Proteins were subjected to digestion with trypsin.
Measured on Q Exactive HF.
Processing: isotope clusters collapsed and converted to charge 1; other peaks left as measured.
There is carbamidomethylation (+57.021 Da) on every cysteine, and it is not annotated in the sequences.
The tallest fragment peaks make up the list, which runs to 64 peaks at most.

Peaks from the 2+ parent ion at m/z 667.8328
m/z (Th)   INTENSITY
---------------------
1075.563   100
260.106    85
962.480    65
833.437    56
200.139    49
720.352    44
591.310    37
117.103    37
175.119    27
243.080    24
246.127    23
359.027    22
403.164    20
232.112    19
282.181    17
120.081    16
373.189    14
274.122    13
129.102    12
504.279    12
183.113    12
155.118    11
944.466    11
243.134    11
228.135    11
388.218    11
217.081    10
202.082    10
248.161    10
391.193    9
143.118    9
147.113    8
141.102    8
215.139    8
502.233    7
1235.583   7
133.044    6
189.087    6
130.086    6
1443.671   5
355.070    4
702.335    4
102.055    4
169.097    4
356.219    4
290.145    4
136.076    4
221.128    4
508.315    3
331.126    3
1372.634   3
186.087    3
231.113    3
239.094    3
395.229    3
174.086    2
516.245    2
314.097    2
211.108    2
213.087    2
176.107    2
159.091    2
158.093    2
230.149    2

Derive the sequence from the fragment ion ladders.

The precursor ion (m/z 667.8328, charge 2+) has a neutral mass of 1333.651 Da.

Take water plus a proton (19.018) as the start and read the y series from the C-terminus:
y1 175.119: +156.101 = R
y2 290.145: +115.026 = D
y3 391.193: +101.048 = T
y4 504.279: +113.086 = L/I
y5 591.310: +87.031 = S
y6 720.352: +129.042 = E
y7 833.437: +113.085 = L/I
y8 962.480: +129.043 = E
y9 1075.563: +113.083 = L/I
y10 1235.583: +160.020 = C(+57.02)
From the last y ion up to MH+: 99.08 = V

b series, read from the N-terminus, starting from a proton (1.007):
b2 260.106: +259.099 = a gap that could be C(+57.02) + V, or M + Q
b3 373.189: +113.083 = L/I
b4 502.233: +129.044 = E

The match is the peptide VCLELESLTDR. Its calculated mass is 1333.655 Da. The steps do not tell L from I, so the letters chosen there are not shown by the ladders.

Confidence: almost certain, 99%
Ion assignments:
mz,ion
175.119,y1+
290.145,y2+
391.193,y3+
504.279,y4+
591.310,y5+
720.352,y6+
833.437,y7+
962.480,y8+
1075.563,y9+
1235.583,y10+
260.106,b2+
373.189,b3+
502.233,b4+
158.093,y1-NH3+
702.335,y6-H2O+
232.112,a2+
189.087,internal ES-CO
215.139,internal LT
217.081,internal ES
243.134,internal LE
246.127,internal CL-CO
274.122,internal CL
356.219,internal LEL
403.164,internal CLE
516.245,internal CLEL
102.055,immonium E
133.044,immonium C(cam)